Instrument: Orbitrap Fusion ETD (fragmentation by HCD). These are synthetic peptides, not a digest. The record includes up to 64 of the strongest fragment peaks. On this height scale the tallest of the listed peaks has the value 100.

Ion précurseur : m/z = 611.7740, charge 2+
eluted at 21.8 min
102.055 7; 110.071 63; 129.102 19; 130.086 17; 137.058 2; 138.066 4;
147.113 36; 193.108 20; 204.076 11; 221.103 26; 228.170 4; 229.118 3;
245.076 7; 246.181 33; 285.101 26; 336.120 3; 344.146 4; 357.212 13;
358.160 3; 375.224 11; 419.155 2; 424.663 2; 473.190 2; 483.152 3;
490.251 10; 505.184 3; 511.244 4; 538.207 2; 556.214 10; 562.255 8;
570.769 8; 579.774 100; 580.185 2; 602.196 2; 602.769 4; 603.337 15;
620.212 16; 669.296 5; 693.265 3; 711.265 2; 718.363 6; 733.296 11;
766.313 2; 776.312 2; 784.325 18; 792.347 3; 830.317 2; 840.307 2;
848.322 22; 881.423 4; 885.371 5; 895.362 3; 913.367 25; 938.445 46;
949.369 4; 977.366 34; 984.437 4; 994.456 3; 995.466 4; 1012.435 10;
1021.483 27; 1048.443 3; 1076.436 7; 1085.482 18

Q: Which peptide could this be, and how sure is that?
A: HM[Oxidation]GYDIDEVK
Est. probability: 99%

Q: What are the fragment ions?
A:
parent-CH4SO^2 579.774
Imm-H 110.071
y(8) 938.445
y(1) 147.113
b(8) 977.366
y(2) 246.181
y(9)-CH4SO 1021.483
b(2) 285.101
b(2)-CH4SO 221.103
b(8)-CH4SO 913.367
b(7) 848.322
y(1)-H2O 129.102
b(7)-CH4SO 784.325
y(9) 1085.482
y(1)-NH3 130.086
b(5) 620.212
y(5) 603.337
y(3)-H2O 357.212
b(6) 733.296
y(3) 375.224
b(9)-CH4SO 1012.435
b(5)-CH4SO 556.214
y(4) 490.251
internal DE 245.076
b(9) 1076.436
Imm-E 102.055
y(6) 718.363
b(6)-CH4SO 669.296
parent-H2O^2 602.769
a(8) 949.369
y(7) 881.423
internal DID 344.146
y(2)-H2O 228.170
internal DI 229.118
b(4) 505.184
a(9) 1048.443
internal M[Oxidation]GYD 483.152
internal GYD 336.120
internal IDE 358.160
b(5)-H2O 602.196
b(7)^2 424.663
b(7)-H2O 830.317
internal DIDE 473.190

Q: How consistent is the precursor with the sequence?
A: Calculated m/z 611.7741 implies an error of -0.1 ppm.

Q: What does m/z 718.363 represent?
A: m/z 718.363: y(6), the last 6 residues (DIDEVK), charge 1+.

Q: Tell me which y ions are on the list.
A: y1, y2, y3, y4, y5, y6, y7, y8 and y9.

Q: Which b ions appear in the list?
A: b2, b4, b5, b6, b7, b8 and b9.